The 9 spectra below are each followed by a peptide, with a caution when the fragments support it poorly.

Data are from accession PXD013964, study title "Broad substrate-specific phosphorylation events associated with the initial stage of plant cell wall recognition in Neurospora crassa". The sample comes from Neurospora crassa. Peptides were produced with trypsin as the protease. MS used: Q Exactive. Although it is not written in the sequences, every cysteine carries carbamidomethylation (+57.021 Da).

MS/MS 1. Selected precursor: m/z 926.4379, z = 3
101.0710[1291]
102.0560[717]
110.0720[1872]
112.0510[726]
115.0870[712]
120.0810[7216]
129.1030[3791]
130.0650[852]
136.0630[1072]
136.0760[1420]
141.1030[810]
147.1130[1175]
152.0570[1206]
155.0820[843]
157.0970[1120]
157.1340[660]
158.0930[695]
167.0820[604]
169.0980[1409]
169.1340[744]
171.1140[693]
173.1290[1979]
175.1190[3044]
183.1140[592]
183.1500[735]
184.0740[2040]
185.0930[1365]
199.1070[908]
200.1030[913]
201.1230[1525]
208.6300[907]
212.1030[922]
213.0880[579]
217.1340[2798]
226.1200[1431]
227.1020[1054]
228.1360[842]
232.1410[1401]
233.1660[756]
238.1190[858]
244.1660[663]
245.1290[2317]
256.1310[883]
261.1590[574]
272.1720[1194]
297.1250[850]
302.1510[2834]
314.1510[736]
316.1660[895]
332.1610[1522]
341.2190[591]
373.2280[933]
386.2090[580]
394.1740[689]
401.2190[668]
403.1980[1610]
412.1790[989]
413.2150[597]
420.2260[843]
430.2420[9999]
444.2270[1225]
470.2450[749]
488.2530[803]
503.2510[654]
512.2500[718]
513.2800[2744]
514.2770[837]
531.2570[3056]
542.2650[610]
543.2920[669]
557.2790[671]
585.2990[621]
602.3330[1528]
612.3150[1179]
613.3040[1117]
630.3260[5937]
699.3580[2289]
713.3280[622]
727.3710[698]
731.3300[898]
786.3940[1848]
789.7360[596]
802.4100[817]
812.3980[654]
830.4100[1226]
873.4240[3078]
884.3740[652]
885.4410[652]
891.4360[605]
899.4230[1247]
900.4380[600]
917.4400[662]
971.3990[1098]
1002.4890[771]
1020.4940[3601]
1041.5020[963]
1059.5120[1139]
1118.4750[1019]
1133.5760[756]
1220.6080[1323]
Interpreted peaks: 175.1190 (y1), 232.1410 (y2), 430.2420 (y4), 884.3740 (y7), 971.3990 (y8), 1118.4750 (y9), 185.0930 (b2), 332.1610 (b3), 403.1980 (b4), 531.2570 (b5), 630.3260 (b6), 885.4410 (b9), 1059.5120 (b11), 158.0930 (y1-NH3), 316.1660 (y3-NH3), 413.2150 (y4-NH3), 513.2800 (y5-H3PO4), 297.1250 (y5-H2O^2), 699.3580 (y6-H3PO4), 786.3940 (y7-H3PO4), 873.4240 (y8-H3PO4), 1020.4940 (y9-H3PO4), 1133.5760 (y10-H3PO4), 1220.6080 (y11-H3PO4), 167.0820 (b2-H2O), 314.1510 (b3-H2O), 612.3150 (b6-H2O), 613.3040 (b6-NH3), 1041.5020 (b11-H2O), 157.0970 (a2), 602.3330 (a6), 155.0820 (int PG), 171.1140 (int PT-CO), 173.1290 (int SI-CO), 183.1140 (int SI-H2O), 199.1070 (int PT), 200.1030 (int AQ), 201.1230 (int SI), 217.1340 (int PF-CO), 228.1360 (int QV), 233.1660 (int IF-CO), 238.1190 (int PGT-H2O), 245.1290 (int PF), 256.1310 (int PGT), 261.1590 (int IF), 302.1510 (int PFG), 401.2190 (int PFGV), 444.2270 (int PFAQ), 488.2530 (int PFGVS), 543.2920 (int PFAQV), 101.0710 (imm. Q), 120.0810 (imm. F)
What it could be:
- SPFAQVPGTSSPFGVSIFSSWT[Phospho]PTGR - 0.98
Molecular formula: C124H182N31O40P
Theoretical neutral mass: 2776.2898 Da
Explained intensity: 66%
Backbone bonds with an ion: 13 of 25
Neutral mass: 2776.292 Da
Residues whose order the peaks leave open: S1-P2, P7-T9, P12-I17, S20-T22, P23-T24

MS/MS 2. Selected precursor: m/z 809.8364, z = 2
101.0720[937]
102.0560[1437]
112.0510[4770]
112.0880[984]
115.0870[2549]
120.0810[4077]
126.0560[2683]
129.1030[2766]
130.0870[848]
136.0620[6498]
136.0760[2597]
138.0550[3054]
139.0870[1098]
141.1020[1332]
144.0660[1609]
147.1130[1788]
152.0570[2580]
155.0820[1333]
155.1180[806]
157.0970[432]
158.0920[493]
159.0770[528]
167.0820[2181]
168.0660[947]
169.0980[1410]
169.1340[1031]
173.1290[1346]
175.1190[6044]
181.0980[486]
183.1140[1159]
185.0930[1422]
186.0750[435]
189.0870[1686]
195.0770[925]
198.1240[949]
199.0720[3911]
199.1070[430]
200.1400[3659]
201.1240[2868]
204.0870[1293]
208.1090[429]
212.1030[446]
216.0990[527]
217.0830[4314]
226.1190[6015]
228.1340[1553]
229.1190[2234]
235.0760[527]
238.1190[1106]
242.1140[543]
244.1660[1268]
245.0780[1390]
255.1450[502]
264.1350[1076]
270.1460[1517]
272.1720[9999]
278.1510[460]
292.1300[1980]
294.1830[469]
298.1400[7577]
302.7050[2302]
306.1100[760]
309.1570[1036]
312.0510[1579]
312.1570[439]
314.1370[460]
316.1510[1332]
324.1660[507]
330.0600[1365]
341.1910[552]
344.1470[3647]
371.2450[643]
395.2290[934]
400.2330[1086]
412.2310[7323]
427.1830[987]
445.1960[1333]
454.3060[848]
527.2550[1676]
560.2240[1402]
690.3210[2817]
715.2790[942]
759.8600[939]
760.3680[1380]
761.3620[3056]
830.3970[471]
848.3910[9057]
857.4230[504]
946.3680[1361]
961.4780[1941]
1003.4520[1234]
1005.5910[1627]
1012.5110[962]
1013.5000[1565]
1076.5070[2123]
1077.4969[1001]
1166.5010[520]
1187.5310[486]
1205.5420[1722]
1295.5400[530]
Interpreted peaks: 175.1190 (y1), 272.1720 (y2), 946.3680 (y8), 217.0830 (b2), 316.1510 (b3), 445.1960 (b4), 560.2240 (b5), 158.0920 (y1-NH3), 255.1450 (y2-NH3), 341.1910 (y3-H3PO4), 412.2310 (y4-H3PO4), 527.2550 (y5-H3PO4), 690.3210 (y6-H3PO4), 761.3620 (y7-H3PO4), 848.3910 (y8-H3PO4), 961.4780 (y9-H3PO4), 1076.5070 (y10-H3PO4), 1205.5420 (y11-H3PO4), 199.0720 (b2-H2O), 298.1400 (b3-H2O), 427.1830 (b4-H2O), 189.0870 (a2), 344.1470 (int VED), 102.0560 (imm. E), 112.0880 (imm. R-NH3), 136.0760 (imm. Y)
What it could be:
- DTVEDISAYDAS[Phospho]PR - 0.99
Molecular formula: C64H100N17O30P
Theoretical neutral mass: 1617.6560 Da
Explained intensity: 43%
Backbone bonds with an ion: 7 of 13
Neutral mass: 1617.658 Da
Residues whose order the peaks leave open: D1-T2, S7-S12

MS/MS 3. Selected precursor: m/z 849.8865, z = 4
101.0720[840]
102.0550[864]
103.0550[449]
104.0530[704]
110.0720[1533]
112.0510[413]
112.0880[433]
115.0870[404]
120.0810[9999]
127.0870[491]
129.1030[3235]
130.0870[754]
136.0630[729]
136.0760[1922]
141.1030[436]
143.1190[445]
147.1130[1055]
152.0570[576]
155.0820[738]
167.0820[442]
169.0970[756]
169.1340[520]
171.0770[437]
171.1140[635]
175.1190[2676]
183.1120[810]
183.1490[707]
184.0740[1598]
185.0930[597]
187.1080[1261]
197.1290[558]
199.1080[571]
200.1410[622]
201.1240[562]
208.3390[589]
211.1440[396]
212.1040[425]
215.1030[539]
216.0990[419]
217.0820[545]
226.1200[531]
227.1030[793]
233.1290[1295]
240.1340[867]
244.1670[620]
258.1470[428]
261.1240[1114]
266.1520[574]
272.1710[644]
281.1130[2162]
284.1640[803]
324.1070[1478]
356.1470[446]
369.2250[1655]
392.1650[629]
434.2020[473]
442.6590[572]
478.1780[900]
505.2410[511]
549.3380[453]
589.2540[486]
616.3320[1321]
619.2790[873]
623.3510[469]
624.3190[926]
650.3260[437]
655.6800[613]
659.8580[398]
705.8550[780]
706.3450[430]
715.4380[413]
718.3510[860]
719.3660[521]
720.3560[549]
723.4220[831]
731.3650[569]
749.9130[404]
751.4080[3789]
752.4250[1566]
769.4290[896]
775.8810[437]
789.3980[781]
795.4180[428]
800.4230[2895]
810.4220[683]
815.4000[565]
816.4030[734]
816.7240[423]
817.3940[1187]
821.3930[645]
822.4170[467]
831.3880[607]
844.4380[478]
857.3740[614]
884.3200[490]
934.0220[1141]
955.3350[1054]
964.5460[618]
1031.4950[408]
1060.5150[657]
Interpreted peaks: 175.1190 (y1), 434.2020 (y4), 505.2410 (y5), 619.2790 (y6), 718.3510 (y7), 789.3980 (y8), 1031.4950 (y10), 884.3200 (b8), 442.6590 (b8^2), 955.3350 (b9), 478.1780 (b9^2), 857.3740 (b9-H3PO4), 101.0720 (imm. Q), 104.0530 (imm. M), 110.0720 (imm. H), 112.0880 (imm. R-NH3), 136.0760 (imm. Y)
What it could be:
- RGSMS[Phospho]GNNAPYMVASPVSHASALNQAVNAGSDR - 0.45
- RGS[Phospho]MSGNNAPYMVASPVSHASALNQAVNAGSDR - 0.45
Same sequence; the site is what is uncertain.
Neutral mass: 3395.517 Da

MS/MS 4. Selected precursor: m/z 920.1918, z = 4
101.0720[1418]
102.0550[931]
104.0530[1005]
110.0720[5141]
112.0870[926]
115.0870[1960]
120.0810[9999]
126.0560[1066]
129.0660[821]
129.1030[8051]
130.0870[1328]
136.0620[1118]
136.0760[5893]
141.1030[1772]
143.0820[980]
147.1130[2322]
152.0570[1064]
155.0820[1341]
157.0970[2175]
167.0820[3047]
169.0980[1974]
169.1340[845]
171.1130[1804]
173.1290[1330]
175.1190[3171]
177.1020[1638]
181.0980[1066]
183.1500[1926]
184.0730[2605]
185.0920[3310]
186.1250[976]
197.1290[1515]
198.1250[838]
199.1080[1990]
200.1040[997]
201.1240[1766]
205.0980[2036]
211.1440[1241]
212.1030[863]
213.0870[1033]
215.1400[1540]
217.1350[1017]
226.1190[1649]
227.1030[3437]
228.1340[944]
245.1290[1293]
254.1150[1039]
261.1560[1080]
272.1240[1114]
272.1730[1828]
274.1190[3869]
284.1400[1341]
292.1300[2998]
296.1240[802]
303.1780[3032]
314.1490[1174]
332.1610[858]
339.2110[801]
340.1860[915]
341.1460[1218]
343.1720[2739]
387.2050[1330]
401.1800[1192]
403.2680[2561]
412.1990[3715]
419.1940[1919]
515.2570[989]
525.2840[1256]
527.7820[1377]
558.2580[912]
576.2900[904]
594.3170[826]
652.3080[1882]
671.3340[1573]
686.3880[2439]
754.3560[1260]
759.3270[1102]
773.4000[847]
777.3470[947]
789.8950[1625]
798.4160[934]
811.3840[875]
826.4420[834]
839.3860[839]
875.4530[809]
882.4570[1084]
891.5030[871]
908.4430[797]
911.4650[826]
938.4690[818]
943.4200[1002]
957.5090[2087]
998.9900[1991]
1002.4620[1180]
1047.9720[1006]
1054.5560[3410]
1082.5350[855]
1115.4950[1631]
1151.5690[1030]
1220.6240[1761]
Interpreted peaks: 147.1130 (y1), 403.2680 (y4), 686.3880 (y7), 957.5090 (y10), 1054.5560 (y11), 527.7820 (y11^2), 1047.9720 (y21^2), 205.0980 (b2), 292.1300 (b3), 129.1030 (y1-H2O), 130.0870 (y1-NH3), 1220.6240 (y13-H3PO4), 789.8950 (y17-H3PO4^2), 998.9900 (y21-H3PO4^2), 274.1190 (b3-H2O), 177.1020 (a2), 272.1240 (int DGV), 314.1490 (int PSF-H2O), 332.1610 (int PSF), 412.1990 (int PWQ), 419.1940 (int PSFS), 525.2840 (int LPWQ), 754.3560 (int PWQIND), 101.0720 (imm. Q), 120.0810 (imm. F)
What it could be:
- GFSLPWQINDGVLGVPSFSPSSSPS[Phospho]PPSSPADAGKK - 0.40
- GFSLPWQINDGVLGVPSFSPSSS[Phospho]PSPPSSPADAGKK - 0.25
- GFSLPWQINDGVLGVPSFSPSS[Phospho]SPSPPSSPADAGKK - 0.10
- GFSLPWQINDGVLGVPSFSPS[Phospho]SSPSPPSSPADAGKK - 0.10
- anything else - 0.15
Same sequence; the site is what is uncertain.
Neutral mass: 3676.738 Da

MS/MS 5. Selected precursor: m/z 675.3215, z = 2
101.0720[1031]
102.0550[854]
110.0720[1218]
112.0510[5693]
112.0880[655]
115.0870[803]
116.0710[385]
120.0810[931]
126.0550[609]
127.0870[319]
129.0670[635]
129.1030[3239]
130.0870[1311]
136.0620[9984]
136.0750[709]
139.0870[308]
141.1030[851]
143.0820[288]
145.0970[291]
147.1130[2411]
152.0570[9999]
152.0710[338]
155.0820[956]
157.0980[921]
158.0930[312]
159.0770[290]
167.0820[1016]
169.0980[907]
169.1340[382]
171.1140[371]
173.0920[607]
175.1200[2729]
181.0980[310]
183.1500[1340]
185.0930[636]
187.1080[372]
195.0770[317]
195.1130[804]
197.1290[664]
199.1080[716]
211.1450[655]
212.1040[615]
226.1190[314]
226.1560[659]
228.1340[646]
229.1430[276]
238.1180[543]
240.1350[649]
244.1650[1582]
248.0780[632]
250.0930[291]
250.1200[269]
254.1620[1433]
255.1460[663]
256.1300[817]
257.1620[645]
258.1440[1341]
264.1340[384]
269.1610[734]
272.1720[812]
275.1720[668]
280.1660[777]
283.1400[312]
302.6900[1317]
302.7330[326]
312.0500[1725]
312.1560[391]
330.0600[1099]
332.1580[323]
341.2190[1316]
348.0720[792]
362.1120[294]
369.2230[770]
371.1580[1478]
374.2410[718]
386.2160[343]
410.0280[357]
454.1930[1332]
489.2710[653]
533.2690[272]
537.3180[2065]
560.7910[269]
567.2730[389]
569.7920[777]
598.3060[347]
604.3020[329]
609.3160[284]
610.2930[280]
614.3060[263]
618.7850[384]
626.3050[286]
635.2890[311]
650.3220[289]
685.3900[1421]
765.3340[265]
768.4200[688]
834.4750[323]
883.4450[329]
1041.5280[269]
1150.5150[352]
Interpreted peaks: 147.1130 (y1), 275.1720 (y2), 374.2410 (y3), 489.2710 (y4), 685.3900 (y6), 618.7850 (y11^2), 211.1450 (b2), 129.1030 (y1-H2O), 130.0870 (y1-NH3), 257.1620 (y2-H2O), 258.1440 (y2-NH3), 768.4200 (y7-H3PO4), 1041.5280 (y10-H3PO4), 569.7920 (y11-H3PO4^2), 183.1500 (a2), 101.0720 (imm. Q)
What it could be:
- LPGTDT[Phospho]PVDVQK - 0.80
- LPGT[Phospho]DTPVDVQK - 0.10
Same sequence; the site is what is uncertain.
Neutral mass: 1348.628 Da

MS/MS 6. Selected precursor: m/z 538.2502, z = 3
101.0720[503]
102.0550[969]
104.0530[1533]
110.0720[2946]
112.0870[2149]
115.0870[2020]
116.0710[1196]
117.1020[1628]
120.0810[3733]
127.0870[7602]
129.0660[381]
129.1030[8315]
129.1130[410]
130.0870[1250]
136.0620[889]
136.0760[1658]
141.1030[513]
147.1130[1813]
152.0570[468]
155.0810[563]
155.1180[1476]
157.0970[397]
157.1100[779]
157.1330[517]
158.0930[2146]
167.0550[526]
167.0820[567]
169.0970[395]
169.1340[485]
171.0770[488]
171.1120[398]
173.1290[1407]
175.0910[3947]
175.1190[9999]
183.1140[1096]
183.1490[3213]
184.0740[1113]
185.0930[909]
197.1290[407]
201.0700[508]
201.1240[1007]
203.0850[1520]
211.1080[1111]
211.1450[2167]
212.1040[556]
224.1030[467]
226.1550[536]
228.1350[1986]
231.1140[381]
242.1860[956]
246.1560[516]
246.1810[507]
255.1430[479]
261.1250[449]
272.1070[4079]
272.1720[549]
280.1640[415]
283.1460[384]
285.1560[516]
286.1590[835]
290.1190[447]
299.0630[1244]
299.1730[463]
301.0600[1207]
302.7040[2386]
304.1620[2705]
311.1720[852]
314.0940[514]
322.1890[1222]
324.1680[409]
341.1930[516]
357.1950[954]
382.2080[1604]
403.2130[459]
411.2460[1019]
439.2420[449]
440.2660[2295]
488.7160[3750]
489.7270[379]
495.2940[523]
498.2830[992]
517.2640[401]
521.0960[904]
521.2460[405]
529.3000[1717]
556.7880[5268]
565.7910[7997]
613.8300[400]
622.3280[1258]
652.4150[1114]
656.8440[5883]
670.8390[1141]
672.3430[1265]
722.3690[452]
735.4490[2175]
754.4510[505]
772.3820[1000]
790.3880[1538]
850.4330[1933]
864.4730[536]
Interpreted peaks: 175.1190 (y1), 246.1560 (y2), 790.3880 (y8), 517.2640 (y10^2), 565.7910 (y11^2), 622.3280 (y12^2), 203.0850 (b2), 157.1100 (y1-H2O), 158.0930 (y1-NH3), 224.1030 (y4-NH3^2), 772.3820 (y8-H2O), 556.7880 (y11-H2O^2), 656.8440 (y13-H3PO4^2), 722.3690 (y14-H3PO4^2), 272.1070 (b3-H3PO4), 175.0910 (a2), 290.1190 (int AMS), 341.1930 (int PSR), 104.0530 (imm. M), 112.0870 (imm. R-NH3), 129.1130 (imm. R)
What it could be:
- AMS[Phospho]LPSRPGTAMSAR - 0.98
Molecular formula: C62H110N21O23PS2
Theoretical neutral mass: 1611.7262 Da
Explained intensity: 35%
Backbone bonds with an ion: 7 of 14
Neutral mass: 1611.729 Da
Residues whose order the peaks leave open: A1-M2, S6-R7, P8-S13

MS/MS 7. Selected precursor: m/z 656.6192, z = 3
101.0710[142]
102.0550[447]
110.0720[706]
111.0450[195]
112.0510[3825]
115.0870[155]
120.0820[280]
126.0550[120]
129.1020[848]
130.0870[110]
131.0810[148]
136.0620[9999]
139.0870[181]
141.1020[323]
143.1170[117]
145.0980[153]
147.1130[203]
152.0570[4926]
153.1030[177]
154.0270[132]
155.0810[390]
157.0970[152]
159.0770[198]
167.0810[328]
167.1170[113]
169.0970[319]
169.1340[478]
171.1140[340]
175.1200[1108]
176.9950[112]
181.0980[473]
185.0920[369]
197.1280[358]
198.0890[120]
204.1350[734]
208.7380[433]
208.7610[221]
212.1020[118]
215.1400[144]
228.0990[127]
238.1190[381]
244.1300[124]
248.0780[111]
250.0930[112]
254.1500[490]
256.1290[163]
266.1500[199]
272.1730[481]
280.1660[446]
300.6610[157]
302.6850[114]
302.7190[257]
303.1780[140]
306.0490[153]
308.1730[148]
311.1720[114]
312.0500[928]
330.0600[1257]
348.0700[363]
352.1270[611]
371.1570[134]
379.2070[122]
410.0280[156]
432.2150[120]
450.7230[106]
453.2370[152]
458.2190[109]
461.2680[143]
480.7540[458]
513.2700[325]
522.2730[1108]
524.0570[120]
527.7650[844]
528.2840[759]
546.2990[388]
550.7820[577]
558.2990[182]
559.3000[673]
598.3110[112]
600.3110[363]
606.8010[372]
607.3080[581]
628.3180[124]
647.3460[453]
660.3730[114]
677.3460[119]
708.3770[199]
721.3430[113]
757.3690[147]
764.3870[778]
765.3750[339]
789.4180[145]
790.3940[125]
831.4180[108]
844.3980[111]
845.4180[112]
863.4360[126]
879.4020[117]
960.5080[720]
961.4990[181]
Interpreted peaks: 175.1200 (y1), 303.1780 (y2), 546.2990 (y5), 647.3460 (y6), 863.4360 (y8), 432.2150 (y8^2), 171.1140 (b2), 308.1730 (b3), 379.2070 (b4), 528.2840 (y5-H2O), 845.4180 (y8-H2O), 153.1030 (b2-H2O), 143.1170 (a2), 101.0710 (imm. Q), 102.0550 (imm. E), 110.0720 (imm. H)
What it could be:
- AVHAGSSAGS[Phospho]AESETGSVQR - 0.40
- AVHAGSSAGSAES[Phospho]ETGSVQR - 0.35
- AVHAGSS[Phospho]AGSAESETGSVQR - 0.10
- AVHAGS[Phospho]SAGSAESETGSVQR - 0.05
Same sequence; the site is what is uncertain.
Neutral mass: 1966.836 Da

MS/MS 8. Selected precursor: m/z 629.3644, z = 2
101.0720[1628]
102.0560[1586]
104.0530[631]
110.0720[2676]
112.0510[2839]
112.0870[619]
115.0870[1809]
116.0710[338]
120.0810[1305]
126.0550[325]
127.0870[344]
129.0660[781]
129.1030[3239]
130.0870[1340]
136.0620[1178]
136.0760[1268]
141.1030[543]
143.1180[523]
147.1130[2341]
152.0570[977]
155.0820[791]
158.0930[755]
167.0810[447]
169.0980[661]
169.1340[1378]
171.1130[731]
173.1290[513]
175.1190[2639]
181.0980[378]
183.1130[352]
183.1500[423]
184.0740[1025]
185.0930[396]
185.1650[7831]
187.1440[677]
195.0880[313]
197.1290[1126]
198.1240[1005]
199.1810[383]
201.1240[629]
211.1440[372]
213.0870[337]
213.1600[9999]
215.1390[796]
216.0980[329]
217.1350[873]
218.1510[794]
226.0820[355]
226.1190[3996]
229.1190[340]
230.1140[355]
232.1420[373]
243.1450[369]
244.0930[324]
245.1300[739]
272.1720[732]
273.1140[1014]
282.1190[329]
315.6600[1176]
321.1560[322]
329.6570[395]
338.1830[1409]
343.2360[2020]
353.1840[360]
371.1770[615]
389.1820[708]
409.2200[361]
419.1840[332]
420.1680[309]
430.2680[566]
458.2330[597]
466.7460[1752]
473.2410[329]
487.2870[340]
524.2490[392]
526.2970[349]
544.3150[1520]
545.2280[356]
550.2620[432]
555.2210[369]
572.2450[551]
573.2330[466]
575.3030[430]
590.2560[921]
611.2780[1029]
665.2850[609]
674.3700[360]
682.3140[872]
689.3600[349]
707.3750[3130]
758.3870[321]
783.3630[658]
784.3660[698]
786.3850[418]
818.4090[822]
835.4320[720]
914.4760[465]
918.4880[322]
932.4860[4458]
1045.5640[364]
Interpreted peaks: 147.1130 (y1), 343.2360 (y3), 430.2680 (y4), 487.2870 (y5), 544.3150 (y6), 707.3750 (y7), 835.4320 (y8), 932.4860 (y9), 466.7460 (y9^2), 1045.5640 (y10), 213.1600 (b2), 129.1030 (y1-H2O), 130.0870 (y1-NH3), 526.2970 (y6-H2O), 689.3600 (y7-H2O), 818.4090 (y8-NH3), 409.2200 (y8-H2O^2), 914.4760 (y9-H2O), 458.2330 (y9-NH3^2), 185.1650 (a2), 389.1820 (int PQY), 590.2560 (int PQYGGS), 101.0720 (imm. Q), 136.0760 (imm. Y)
What it could be:
- VLIPQYGGSPVK - 0.99
Molecular formula: C59H96N14O16
Theoretical neutral mass: 1256.7129 Da
Explained intensity: 45%
Backbone bonds with an ion: 9 of 11
Neutral mass: 1256.714 Da
Residues whose order the peaks leave open: V1-L2, P10-V11

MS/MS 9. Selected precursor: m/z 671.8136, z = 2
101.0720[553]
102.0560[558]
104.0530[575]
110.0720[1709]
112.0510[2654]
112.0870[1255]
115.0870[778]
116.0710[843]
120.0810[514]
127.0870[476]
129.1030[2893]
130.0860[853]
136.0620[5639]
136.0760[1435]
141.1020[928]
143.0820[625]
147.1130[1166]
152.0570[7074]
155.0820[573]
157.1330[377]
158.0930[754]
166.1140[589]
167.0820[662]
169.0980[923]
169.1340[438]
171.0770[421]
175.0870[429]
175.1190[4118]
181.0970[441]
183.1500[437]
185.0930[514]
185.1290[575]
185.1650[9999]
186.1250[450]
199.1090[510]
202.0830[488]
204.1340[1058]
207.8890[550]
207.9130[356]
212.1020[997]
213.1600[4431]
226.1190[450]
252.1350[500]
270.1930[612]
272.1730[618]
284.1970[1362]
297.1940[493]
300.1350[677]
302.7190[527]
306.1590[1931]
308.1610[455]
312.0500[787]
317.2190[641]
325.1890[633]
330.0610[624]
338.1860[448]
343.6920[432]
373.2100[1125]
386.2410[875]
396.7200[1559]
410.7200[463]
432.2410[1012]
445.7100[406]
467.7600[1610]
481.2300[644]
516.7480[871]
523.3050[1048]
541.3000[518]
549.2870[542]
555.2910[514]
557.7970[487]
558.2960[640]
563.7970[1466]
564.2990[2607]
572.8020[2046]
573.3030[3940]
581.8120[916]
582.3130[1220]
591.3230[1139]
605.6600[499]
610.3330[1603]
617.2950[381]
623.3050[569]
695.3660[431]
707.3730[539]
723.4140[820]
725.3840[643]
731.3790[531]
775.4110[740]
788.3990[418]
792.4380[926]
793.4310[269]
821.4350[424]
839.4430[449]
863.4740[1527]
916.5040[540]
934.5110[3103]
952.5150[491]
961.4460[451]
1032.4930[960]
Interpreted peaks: 147.1130 (y1), 204.1340 (y2), 317.2190 (y3), 213.1600 (b2), 284.1970 (b3), 129.1030 (y1-H2O), 130.0860 (y1-NH3), 186.1250 (y2-H2O), 386.2410 (y4-H3PO4), 523.3050 (y5-H3PO4), 610.3330 (y6-H3PO4), 723.4140 (y7-H3PO4), 445.7100 (y8-H3PO4^2), 961.4460 (y9-H3PO4), 481.2300 (y9-H3PO4^2), 1032.4930 (y10-H3PO4), 516.7480 (y10-H3PO4^2), 185.1650 (a2), 110.0720 (imm. H)
What it could be:
- VIAAS[Phospho]ISHS[Phospho]LGK - 0.75
- VIAAS[Phospho]IS[Phospho]HSLGK - 0.20
Same sequence; the site is what is uncertain.
Neutral mass: 1341.613 Da